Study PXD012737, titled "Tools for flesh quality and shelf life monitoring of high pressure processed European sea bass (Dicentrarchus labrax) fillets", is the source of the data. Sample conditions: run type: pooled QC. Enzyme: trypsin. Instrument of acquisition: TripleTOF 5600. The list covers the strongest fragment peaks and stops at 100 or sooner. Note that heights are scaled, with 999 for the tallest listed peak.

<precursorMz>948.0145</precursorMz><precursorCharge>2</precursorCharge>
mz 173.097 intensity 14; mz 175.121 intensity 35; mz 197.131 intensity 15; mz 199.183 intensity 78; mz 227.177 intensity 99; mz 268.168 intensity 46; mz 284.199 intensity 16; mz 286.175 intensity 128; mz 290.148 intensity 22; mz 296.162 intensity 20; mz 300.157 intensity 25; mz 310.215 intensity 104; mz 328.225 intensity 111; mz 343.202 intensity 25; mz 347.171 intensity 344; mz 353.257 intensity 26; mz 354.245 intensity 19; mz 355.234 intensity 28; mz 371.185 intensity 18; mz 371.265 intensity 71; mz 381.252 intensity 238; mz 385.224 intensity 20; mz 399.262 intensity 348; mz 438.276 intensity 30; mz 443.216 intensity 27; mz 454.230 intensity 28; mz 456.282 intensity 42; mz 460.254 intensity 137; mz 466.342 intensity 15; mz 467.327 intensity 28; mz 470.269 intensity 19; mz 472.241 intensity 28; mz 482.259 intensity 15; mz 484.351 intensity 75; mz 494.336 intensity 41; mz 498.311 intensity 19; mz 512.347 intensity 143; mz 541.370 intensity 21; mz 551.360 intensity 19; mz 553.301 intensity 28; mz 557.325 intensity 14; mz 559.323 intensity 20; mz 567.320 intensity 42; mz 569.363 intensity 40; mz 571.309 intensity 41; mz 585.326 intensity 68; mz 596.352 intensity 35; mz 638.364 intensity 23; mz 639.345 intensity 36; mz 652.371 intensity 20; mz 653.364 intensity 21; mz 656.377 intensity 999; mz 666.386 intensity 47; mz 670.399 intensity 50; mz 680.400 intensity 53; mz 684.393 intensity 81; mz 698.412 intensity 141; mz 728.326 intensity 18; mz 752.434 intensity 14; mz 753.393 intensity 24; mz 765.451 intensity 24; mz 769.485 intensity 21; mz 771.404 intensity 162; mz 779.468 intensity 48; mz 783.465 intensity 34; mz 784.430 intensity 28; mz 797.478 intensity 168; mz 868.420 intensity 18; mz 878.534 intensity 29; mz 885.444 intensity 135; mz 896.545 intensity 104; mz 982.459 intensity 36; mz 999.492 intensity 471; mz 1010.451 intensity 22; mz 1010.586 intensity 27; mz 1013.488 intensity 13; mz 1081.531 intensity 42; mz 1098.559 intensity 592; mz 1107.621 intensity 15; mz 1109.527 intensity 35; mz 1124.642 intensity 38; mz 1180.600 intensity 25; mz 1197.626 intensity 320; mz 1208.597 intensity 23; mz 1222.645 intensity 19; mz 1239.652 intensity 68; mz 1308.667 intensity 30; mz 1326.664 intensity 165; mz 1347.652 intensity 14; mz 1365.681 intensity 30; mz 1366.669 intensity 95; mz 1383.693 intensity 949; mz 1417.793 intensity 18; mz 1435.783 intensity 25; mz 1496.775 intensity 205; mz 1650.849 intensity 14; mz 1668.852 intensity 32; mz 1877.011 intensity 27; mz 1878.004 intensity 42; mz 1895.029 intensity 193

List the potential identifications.
LITAIGEVVNNDPVIGDR
Match probability: 0.99

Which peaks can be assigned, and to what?
- 656.377: y(6)
- 1383.693: y(13)
- 1098.559: y(10)
- 999.492: y(9)
- 399.262: b(4)
- 347.171: y(3)
- 1197.626: y(11)
- 381.252: b(4)-H2O
- 1496.775: y(14)
- 1895.029: precursor
- 797.478: b(8)
- 1326.664: y(12)
- 771.404: y(7)
- 512.347: b(5)
- 698.412: b(7)
- 460.254: y(4)
- 885.444: y(8)
- 286.175: internal ITA
- 328.225: b(3)
- 310.215: b(3)-H2O
- 896.545: b(9)
- 227.177: b(2)
- 1366.669: y(13)-NH3
- 199.183: a(2)
- 484.351: a(5)
- 371.265: a(4)
- 1239.652: b(12)
- 680.400: b(7)-H2O
- 779.468: b(8)-H2O
- 268.168: internal ITA-H2O
- 1081.531: y(10)-NH3
- 494.336: b(5)-H2O
- 569.363: b(6)
- 1124.642: b(11)
- 639.345: y(6)-NH3
- 982.459: y(9)-NH3
- 175.121: y(1)
- 1668.852: y(16)
- 1365.681: y(13)-H2O
- 1308.667: y(12)-H2O
- 878.534: b(9)-H2O
- 1010.586: b(10)
- 343.202: internal TAIG
- 1435.783: b(14)
- 300.157: internal IGE
- 1180.600: y(11)-NH3
- 753.393: y(7)-H2O
- 638.364: y(6)-H2O
- 290.148: y(2)
- 769.485: a(8)
- 541.370: a(6)
- 559.323: y(5)
- 1222.645: b(12)-NH3
- 551.360: b(6)-H2O
- 868.420: y(8)-NH3
- 1417.793: b(14)-H2O
- 197.131: internal PV
- 1107.621: b(11)-NH3
- 1650.849: y(16)-H2O

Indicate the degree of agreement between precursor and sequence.
Calculation gives m/z 948.0153, hence an error of -0.8 ppm.

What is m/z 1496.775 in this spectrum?
Assignment for m/z 1496.775: y(14), i.e. the last 14 residues (IGEVVNNDPVIGDR), charge 1+.

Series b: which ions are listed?
b2, b3, b4, b5, b6, b7, b8, b9, b10, b11, b12 and b14.